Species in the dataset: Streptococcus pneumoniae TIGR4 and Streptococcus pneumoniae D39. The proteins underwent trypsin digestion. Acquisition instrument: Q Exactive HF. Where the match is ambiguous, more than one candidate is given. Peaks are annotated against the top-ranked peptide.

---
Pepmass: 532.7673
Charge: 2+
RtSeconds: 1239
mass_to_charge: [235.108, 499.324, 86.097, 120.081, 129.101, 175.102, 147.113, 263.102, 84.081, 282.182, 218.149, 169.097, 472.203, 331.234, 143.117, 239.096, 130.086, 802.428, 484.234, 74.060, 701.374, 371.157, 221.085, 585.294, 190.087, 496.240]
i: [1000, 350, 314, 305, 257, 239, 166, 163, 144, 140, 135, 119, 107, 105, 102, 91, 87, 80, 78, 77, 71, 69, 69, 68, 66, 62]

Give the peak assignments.
147.113 y1 +K, 218.149 y2 +A, 331.234 y3 +I, 499.324 y5 +PA, 701.374 y7 +SD, 802.428 y8 +T, 263.102 b2 +DF, 129.101 y1-H2O, 130.086 y1-NH3, 235.108 a2, 169.097 internal PA, 282.182 internal PAI, 371.157 internal SDPA, 74.060 imm T, 84.081 imm K-NH3, 86.097 imm L/I, 120.081 imm F

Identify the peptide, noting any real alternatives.
1. DFTSDPAIAK [99%]

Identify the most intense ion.
The signal at m/z 235.108 corresponds to a2, namely the first 2 residues (DF), charge 1+, minus CO.